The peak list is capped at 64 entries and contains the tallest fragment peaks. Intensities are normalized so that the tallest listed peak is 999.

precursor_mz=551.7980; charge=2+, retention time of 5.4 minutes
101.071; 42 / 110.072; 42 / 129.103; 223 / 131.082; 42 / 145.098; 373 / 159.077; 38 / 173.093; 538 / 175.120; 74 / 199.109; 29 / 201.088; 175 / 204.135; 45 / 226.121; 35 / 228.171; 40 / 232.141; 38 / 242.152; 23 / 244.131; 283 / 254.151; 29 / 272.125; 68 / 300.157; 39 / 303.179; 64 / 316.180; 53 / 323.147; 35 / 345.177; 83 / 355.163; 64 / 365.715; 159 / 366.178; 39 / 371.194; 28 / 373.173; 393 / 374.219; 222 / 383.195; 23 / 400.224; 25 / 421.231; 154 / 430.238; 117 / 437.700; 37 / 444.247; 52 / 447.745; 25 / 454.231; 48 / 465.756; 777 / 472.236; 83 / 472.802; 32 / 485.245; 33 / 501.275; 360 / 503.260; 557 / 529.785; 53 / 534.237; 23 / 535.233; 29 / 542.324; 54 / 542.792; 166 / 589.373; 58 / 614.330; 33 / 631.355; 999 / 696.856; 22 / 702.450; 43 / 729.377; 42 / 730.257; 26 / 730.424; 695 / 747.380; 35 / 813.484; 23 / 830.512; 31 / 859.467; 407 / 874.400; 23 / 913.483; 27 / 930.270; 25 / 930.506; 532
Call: TAAEVKEAAGR
Chance of being right: 0.99
Chemical formula: C45H79N15O17 | Monoisotopic mass: 1101.5778 Da | Precursor mass error: +3.3 ppm | Intensity explained: 86% | From protein: DivIVA family (DEACI_0171, A0A8S0X6X7) | Protein positions: 77-87 | Taxon: Acididesulfobacillus acetoxydans | Observed mass: 1101.581 Da
Fragment annotation:
101.071; 42 (?) / 110.072; 42 (?) / 129.103; 223 (?) / 131.082; 42 (?) / 145.098; 373 (a2) / 159.077; 38 (?) / 173.093; 538 (b2) / 175.120; 74 (y1) / 199.109; 29 (?) / 201.088; 175 (internal AE) / 204.135; 45 (?) / 226.121; 35 (b3-H2O) / 228.171; 40 (internal VK) / 232.141; 38 (y2) / 242.152; 23 (?) / 244.131; 283 (b3) / 254.151; 29 (?) / 272.125; 68 (internal AAE) / 300.157; 39 (internal AEV) / 303.179; 64 (y3) / 316.180; 53 (y6^2+) / 323.147; 35 (?) / 345.177; 83 (a4) / 355.163; 64 (b4-H2O) / 365.715; 159 (y7^2+) / 366.178; 39 (?) / 371.194; 28 (internal AAEV) / 373.173; 393 (b4) / 374.219; 222 (y4) / 383.195; 23 (?) / 400.224; 25 (internal KEAA) / 421.231; 154 (y8-H2O^2+) / 430.238; 117 (y8^2+) / 437.700; 37 (?) / 444.247; 52 (?) / 447.745; 25 (?) / 454.231; 48 (b5-H2O) / 465.756; 777 (y9^2+) / 472.236; 83 (?) / 472.802; 32 (?) / 485.245; 33 (y5-H2O) / 501.275; 360 (y10^2+) / 503.260; 557 (y5) / 529.785; 53 (?) / 534.237; 23 (?) / 535.233; 29 (?) / 542.324; 54 (?) / 542.792; 166 (prec-H2O^2+) / 589.373; 58 (?) / 614.330; 33 (y6-NH3) / 631.355; 999 (y6) / 696.856; 22 (?) / 702.450; 43 (?) / 729.377; 42 (b7) / 730.257; 26 (?) / 730.424; 695 (y7) / 747.380; 35 (?) / 813.484; 23 (?) / 830.512; 31 (?) / 859.467; 407 (y8) / 874.400; 23 (?) / 913.483; 27 (y9-NH3) / 930.270; 25 (?) / 930.506; 532 (y9)

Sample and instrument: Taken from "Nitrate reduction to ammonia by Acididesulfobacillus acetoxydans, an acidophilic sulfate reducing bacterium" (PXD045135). Species of origin: Acididesulfobacillus acetoxydans. Conditions of this sample: strain: DSM 29876; material: cells; medium: anoxic basal medium with glycerol and yeast extract; time: mid-exponential phase; treatment: nitrate as electron acceptor (20 mM nitrate). Proteolytic enzyme: trypsin. Spectra were acquired by HCD fragmentation; the instrument was Orbitrap Exploris 480.